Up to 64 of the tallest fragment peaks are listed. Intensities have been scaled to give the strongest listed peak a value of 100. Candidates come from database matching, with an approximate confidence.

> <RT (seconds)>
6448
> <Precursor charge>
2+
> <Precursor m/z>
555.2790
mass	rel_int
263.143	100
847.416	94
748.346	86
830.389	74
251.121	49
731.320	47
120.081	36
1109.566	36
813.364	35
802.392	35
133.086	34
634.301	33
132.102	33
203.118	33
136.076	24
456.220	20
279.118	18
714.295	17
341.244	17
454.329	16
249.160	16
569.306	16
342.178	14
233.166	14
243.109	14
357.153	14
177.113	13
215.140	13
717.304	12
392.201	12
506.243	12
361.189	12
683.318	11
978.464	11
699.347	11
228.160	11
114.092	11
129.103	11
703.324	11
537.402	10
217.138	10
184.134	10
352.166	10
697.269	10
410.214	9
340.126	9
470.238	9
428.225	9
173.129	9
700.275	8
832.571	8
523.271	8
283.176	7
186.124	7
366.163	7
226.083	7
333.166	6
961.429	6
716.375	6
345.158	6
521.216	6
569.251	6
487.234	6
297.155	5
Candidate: FMLNQNVML (high, 99%)
Modified residues: none
Molecular formula: C49H80N12O13S2
Calculated monoisotopic mass: 1108.5409 Da
Bonds covered: 7 of 8
Protein: Tudor domain-containing protein 1 (TDRD1, Q9BXT4)
Taxon: Homo sapiens
Measured neutral mass: 1108.543 Da
Residues whose order the peaks leave open: F1-M2
Ions assigned:
114.092,y1-H2O
120.081,imm. F
132.102,y1
243.109,internal NQ
251.121,a2
263.143,y2
279.118,b2
342.178,internal QNV
345.158,internal NVM
357.153,internal NQN
392.201,b3
456.220,internal NQNV
470.238,internal LNQN
487.234,internal MLNQ
506.243,b4
634.301,b5
731.320,b6-NH3
748.346,b6
830.389,b7-NH3
847.416,b7
961.429,b8-NH3
978.464,b8

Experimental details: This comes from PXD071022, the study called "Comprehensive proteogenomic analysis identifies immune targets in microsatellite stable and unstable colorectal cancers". Organism(s): Homo sapiens. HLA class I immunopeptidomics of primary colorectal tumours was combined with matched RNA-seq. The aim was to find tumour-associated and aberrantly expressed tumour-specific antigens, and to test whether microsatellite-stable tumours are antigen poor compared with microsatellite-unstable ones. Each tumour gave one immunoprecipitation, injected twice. The spectra come from peptides that were not subjected to protease digestion. Note that the instrument was Orbitrap Ascend.